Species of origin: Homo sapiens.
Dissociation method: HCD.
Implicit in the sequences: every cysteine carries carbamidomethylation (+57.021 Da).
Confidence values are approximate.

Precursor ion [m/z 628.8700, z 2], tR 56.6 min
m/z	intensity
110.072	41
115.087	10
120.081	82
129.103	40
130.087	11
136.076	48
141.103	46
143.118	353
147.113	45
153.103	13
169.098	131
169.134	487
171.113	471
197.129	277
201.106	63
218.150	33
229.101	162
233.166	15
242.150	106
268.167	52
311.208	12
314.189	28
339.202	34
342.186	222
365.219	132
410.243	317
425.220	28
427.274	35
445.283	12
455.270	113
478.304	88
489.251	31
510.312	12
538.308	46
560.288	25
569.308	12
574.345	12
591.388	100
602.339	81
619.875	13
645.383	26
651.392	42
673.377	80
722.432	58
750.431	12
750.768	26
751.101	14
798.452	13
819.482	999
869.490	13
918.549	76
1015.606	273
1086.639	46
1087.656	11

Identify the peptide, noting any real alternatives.
GLAPVPMIIFAK (prob. 0.90)

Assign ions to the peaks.
120.081: imm F
129.103: y1-H2O
130.087: y1-NH3
141.103: internal AP-CO
143.118: a2
147.113: y1
153.103: b2-H2O
169.098: internal AP
169.134: internal PV-CO
171.113: b2
197.129: internal PV
201.106: internal PM-CO
218.150: y2
229.101: internal PM
242.150: b3
268.167: internal APV
311.208: a4
339.202: b4
342.186: internal PMI
365.219: y3
410.243: y7++
425.220: internal PVPM
445.283: internal IIFA
455.270: internal PMII
478.304: y4
538.308: internal PVPMI
591.388: y5
602.339: internal PMIIF
619.875: parent-H2O++
651.392: internal PVPMII
673.377: internal PMIIFA
722.432: y6
819.482: y7
918.549: y8
1015.606: y9
1086.639: y10

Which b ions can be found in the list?
b2, b3 and b4.